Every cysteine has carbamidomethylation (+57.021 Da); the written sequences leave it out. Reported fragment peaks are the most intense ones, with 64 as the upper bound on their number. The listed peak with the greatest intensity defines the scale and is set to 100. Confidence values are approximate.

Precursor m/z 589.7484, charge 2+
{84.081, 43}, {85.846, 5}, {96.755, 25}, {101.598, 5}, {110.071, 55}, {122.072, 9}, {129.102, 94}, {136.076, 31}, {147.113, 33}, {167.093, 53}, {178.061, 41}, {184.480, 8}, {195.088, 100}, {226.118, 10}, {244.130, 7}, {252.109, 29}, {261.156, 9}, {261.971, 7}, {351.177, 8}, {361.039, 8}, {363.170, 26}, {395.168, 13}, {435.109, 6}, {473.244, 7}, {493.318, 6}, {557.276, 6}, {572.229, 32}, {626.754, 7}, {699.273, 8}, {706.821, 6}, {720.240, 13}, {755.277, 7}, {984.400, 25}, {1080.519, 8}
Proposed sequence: GHGVECDYNK [near certain]
Theoretical neutral mass: 1177.4822 Da; Explained intensity: 67%; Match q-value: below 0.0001; Observed mass: 1177.482 Da; Stretches of unproven order: G1-H2, C6-D7
Fragment annotation:
b2 195.088
y1-18 129.102
H immonium 110.071
a2 167.093
K-17 immonium 84.081
y1 147.113
Y immonium 136.076
b3 252.109
y8 984.400
y2 261.156
b4 351.177
y5 699.273
b7 755.277
y2-17 244.130

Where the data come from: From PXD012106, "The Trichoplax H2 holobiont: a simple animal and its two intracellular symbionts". Taxon: Trichoplax sp. H2. Experimental condition: material: whole animals. Peptides were produced with trypsin as the protease. Tandem mass spectra were obtained on Q Exactive by means of HCD fragmentation.